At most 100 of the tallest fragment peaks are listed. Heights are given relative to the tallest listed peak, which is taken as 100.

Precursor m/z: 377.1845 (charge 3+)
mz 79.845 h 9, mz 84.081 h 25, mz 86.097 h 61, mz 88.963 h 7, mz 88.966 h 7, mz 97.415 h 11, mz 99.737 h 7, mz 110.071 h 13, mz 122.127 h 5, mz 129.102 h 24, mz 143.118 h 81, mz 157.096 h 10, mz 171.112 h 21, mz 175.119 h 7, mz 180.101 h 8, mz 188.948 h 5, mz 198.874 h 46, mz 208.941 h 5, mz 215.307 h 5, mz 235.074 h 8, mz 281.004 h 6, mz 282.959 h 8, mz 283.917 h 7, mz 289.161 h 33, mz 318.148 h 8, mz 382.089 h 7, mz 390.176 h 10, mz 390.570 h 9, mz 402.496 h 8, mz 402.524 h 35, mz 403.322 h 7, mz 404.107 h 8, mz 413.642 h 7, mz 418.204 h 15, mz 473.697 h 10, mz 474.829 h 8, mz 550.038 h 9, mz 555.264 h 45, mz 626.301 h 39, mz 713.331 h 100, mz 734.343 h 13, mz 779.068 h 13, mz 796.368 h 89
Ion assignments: 175.119 is y1 +R, 289.161 is y2 +N, 418.204 is y3 +E, 555.264 is y4 +H, 626.301 is y5 +A, 713.331 is y6 +S, 157.096 is b2 +VG, 796.368 is y7-CH4SO, 129.102 is a2, 143.118 is GI-CO internal, 171.112 is GI internal, 235.074 is M[Oxidation]S internal, 318.148 is GIM[Oxidation] internal, 86.097 is Imm-L/I, 110.071 is Imm-H
Top candidate: VGIM[Oxidation]SAHENR [99%]
Monoisotopic mass: 1128.5346 Da
Matched intensity: 64%
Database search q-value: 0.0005
Observed mass: 1128.532 Da
Residues whose order the peaks leave open: V1-G2, I3-M4

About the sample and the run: The sample derives from Schistosoma mansoni. Recorded for this sample: material: esophageal fragment of adult worm; time: adult, 45 days after mouse infection. The peptides result from digestion with trypsin. Recorded on Q Exactive HF.